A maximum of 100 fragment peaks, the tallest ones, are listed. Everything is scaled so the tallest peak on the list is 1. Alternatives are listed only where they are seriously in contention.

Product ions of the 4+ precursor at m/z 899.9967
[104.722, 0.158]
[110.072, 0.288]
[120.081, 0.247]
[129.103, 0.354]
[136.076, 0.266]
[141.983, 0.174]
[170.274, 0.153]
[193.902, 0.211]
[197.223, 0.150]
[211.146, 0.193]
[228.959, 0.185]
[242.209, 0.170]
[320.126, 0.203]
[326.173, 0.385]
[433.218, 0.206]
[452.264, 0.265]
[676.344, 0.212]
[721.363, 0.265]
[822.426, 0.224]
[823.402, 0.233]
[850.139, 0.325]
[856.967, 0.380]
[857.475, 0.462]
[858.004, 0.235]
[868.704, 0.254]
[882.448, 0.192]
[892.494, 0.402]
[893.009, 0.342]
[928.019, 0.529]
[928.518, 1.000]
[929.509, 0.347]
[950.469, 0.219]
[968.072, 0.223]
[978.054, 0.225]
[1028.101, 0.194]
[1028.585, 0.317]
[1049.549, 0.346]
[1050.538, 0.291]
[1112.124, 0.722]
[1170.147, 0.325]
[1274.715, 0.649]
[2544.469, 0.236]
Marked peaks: y4 = 452.264, y7 +PGD = 721.363, y18(2+) = 892.494, y19(2+) +A = 928.019, y23(2+) = 1112.124, y26(2+) +PLD = 1274.715, y26(3+) = 850.139, b3 +DFG = 320.126, b9 = 950.469, y1-H2O = 129.103, internal PL = 211.146, internal PLD = 326.173, imm(H) = 110.072, imm(F) = 120.081, y19(2+) M+1 = 928.518
Peptide call: DFGLEFLGAVPLDPATVAAGDLGRPVALLPGDHPAK - high
Modified residues: none
Chemical formula: C165H258N42O48
Source protein: Iron-sulfur cluster carrier protein (C3Y92_10340, A0A4V0YQV3)
Location: 236-271
Precursor neutral mass: 3595.958 Da
Order not fixed by the main ion series: D1-G3, L4-A9, P11-D13, P14-V17, A19-L29, P30-D32, H33-K36

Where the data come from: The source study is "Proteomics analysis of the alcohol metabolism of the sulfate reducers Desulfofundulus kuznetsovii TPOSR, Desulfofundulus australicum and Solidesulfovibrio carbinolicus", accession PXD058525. Conditions of this sample: material: cells; genotype: wild type; treatment: electron donor: methanol; dose: 20 mM; medium: sulfate basal medium with cobalt and vitamin B12; time: mid-exponential phase. Proteolysis: trypsin. Mass spectrometer Orbitrap Exploris 480, fragmentation HCD.